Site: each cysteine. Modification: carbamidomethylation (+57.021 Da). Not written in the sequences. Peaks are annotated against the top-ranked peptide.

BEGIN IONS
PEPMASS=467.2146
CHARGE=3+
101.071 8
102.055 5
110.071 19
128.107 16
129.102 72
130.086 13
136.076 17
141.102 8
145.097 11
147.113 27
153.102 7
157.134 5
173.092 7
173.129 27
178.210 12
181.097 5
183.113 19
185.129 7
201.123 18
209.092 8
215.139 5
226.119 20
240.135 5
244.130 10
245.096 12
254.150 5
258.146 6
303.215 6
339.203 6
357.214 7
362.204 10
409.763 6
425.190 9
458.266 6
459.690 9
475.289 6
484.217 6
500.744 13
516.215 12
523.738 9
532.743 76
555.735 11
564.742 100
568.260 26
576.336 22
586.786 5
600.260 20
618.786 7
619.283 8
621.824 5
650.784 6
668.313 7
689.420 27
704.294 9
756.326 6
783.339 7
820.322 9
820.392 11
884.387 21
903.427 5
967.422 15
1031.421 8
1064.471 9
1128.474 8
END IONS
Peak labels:
mz,ion
147.11,y1
425.19,y3
668.31,y5
783.34,y6
884.39,y7
1031.42,y8
516.22,y8^2
1128.47,y9
564.74,y9^2
600.26,y10^2
650.78,y11^2
201.12,b2
129.10,y1-H2O
130.09,y1-NH3
820.39,y7-CH4SO
967.42,y8-CH4SO
484.22,y8-CH4SO^2
1064.47,y9-CH4SO
532.74,y9-CH4SO^2
555.74,y9-H2O^2
568.26,y10-CH4SO^2
618.79,y11-CH4SO^2
183.11,b2-H2O
254.15,b3-H2O
173.13,a2
704.29,int PM(ox)TDKD
619.28,y11-CH4SO^2 13C
First choice: VTAPM(ox)TDKDM(ox)MK
Assignment confidence: 0.50
Close rivals: VTAPM(ox)TDKDMM(ox)K (prob. 0.50)
Too few site-determining ions to place the modification firmly.

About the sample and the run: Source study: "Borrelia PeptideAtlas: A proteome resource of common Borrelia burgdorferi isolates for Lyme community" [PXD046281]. Origin (species): Borreliella burgdorferi. The sample: run type: fraction series; strain: B31-5A4; extract: total proteome, high pH reversed-phase fractionation; fraction: fraction 14.